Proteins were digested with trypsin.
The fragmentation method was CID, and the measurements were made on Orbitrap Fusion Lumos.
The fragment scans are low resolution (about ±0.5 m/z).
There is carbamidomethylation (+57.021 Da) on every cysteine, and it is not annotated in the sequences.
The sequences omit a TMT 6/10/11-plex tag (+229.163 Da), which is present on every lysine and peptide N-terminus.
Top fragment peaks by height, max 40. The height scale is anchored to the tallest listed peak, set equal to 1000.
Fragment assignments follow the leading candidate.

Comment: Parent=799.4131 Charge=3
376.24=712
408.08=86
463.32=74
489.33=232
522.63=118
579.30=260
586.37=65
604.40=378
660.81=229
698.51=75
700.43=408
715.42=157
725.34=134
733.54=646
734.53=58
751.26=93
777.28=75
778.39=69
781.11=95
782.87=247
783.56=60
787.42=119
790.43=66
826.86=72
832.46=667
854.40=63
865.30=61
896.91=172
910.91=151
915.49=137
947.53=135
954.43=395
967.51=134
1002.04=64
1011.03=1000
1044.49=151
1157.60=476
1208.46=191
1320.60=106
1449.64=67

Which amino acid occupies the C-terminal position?
Lysine, written K.

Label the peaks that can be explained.
y1 at 376.24, y2 at 489.33, y3 at 604.40, y4 at 733.54, y5 at 832.46, y6 at 947.53, b4 at 700.43, b5 at 787.42, b6 at 915.49, b7 at 1044.49, b8 at 1157.60, b8(2+) at 579.30, b9 at 1320.60, b9(2+) at 660.81, b10 at 1449.64, b10(2+) at 725.34, b11(2+) at 782.87, b13(2+) at 896.91, b14(2+) at 954.43, b15(2+) at 1011.03, y3-H2O at 586.37, y4-H2O at 715.42, b15-H2O(2+) at 1002.04, y4 13C at 734.53

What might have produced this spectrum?
QENVSQEIYEDVEDLK
Certainty: very high, 99%
Close rivals: none close

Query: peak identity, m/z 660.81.
You are looking at b9(2+) at m/z 660.81, which corresponds to the first 9 residues (QENVSQEIY), charge 2+.

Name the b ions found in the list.
b4, b5, b6, b7, b8, b9, b10, b11, b13, b14 and b15.